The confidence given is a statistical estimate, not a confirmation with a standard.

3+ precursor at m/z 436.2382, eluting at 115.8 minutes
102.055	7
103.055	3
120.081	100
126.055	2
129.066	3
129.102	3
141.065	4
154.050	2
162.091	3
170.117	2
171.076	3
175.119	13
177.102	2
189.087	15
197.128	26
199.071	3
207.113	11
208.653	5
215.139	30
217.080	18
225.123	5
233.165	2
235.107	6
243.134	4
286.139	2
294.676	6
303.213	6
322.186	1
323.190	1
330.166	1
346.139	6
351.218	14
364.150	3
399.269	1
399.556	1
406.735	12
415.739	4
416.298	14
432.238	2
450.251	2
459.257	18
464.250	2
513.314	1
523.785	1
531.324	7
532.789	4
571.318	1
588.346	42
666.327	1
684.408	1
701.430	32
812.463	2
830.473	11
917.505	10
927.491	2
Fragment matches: nothing assigned
Candidate: no confident match
Measured neutral mass: 1305.693 Da

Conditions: Digestion protease: trypsin. These spectra were measured on Q Exactive.